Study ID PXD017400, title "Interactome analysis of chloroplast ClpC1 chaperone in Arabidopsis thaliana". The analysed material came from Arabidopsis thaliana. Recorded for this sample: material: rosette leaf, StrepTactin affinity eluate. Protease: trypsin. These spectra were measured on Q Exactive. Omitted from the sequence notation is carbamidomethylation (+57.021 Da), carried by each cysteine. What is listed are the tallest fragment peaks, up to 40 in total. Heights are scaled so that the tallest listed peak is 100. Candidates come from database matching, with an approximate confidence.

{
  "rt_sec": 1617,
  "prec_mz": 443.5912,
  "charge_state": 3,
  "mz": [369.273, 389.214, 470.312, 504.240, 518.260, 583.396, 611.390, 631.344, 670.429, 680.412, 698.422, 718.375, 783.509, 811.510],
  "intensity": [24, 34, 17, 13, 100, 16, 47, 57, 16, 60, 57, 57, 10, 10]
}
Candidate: RVLELSLEE[+14.0157]AR
Probability: 0.30
Other candidates: RVLELSLEEAR[+14.0157] (confidence 0.05)
Observed mass: 1327.752 Da
Annotation, assuming the first:
y3	389.214
y4	518.260
a5	583.396
b5	611.390
y5	631.344
a6	670.429
b6-H2O	680.412
b6	698.422
y6	718.375
a7	783.509
b7	811.510